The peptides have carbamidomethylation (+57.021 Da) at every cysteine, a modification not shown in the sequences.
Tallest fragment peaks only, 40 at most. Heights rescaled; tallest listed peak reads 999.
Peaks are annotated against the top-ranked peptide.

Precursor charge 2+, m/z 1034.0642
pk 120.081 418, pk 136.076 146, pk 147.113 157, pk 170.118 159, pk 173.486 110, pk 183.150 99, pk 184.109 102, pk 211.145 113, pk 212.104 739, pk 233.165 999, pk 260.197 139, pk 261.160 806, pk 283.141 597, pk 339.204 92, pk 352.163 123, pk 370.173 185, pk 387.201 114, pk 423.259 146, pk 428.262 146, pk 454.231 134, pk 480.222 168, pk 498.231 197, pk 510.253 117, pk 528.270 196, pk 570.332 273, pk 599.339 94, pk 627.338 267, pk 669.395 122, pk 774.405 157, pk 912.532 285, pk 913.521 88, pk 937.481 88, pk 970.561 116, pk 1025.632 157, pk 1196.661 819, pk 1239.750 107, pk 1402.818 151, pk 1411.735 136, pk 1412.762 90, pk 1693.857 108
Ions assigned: 147.113 [y(1) +K]; 260.197 [y(2) +L]; 423.259 [y(3) +Y]; 570.332 [y(4) +F]; 669.395 [y(5) +V]; 970.561 [y(7) +SK(+86.04)]; 1196.661 [y(9) +PE]; 1411.735 [y(11) +SQ]; 1693.857 [y(14) +PNA]; 261.160 [b(2) +FL]; 233.165 [a(2)]; 183.150 [internal IP-CO]; 184.109 [internal PN-CO]; 211.145 [internal IP]; 212.104 [internal PN]; 283.141 [internal PNA]; 370.173 [internal PNAS]; 498.231 [internal PNASQ]; 528.270 [internal PESK(+86.04)]; 627.338 [internal PESK(+86.04)V]; 774.405 [internal PESK(+86.04)VF]; 120.081 [immonium F]; 136.076 [immonium Y]
Peptide: FLIPNASQPESK(+86.04)VFYLK (90%)
Modified residues: hydroxyisobutyrylation on K12
Chemical formula: C99H151N21O27
Share of listed intensity explained: 76%
Taxon: Mus musculus
Neutral mass: 2066.114 Da

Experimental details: The sample material stems from Mus musculus. For digestion, trypsin was used. Fragmentation by HCD; spectra measured on Q Exactive Plus.